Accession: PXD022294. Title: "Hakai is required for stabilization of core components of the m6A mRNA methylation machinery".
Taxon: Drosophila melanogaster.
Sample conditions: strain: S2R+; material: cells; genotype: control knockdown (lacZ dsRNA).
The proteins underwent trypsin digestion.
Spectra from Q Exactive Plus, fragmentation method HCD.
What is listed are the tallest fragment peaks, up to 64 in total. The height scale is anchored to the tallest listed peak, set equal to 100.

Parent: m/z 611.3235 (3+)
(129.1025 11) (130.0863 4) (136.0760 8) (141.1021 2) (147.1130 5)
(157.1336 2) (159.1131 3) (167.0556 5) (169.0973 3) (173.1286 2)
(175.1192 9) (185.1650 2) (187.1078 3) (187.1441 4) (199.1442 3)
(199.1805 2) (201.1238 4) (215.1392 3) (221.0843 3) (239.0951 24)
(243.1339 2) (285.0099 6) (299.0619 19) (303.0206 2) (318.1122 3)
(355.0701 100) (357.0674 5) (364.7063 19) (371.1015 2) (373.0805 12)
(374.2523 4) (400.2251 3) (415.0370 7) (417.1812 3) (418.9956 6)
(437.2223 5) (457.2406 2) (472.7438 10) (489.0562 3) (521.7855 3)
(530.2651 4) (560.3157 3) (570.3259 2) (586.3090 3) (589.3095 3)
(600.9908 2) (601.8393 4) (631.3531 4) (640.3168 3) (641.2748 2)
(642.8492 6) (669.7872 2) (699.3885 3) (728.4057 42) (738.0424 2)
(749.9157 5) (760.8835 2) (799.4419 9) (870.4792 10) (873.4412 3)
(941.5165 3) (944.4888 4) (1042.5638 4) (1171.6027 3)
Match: VSM(ox)TIIETAAAPAADAKR
Estimated probability: 0.99
Mods: oxidation on M3
Elemental formula: C77H134N22O27S
Explained intensity: 34%
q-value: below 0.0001
Species: Drosophila melanogaster
Residues whose order the peaks leave open: V1-S2, A14-D15, A16-K17
Annotation: 159.1131 [a_2], 169.0973 [b_2-H2O], 175.1192 [y_1], 187.1078 [b_2], 364.7063 [y_7++], 374.2523 [y_3], 400.2251 [y_8++], 417.1812 [b_4-H2O], 521.7855 [y_11++], 530.2651 [b_5-H2O], 560.3157 [y_5], 586.3090 [y_12++], 631.3531 [y_6], 642.8492 [y_13++], 699.3885 [y_14++], 728.4057 [y_7], 749.9157 [y_15++], 799.4419 [y_8], 870.4792 [y_9], 873.4412 [b_8-H2O], 941.5165 [y_10], 1042.5638 [y_11], 1171.6027 [y_12]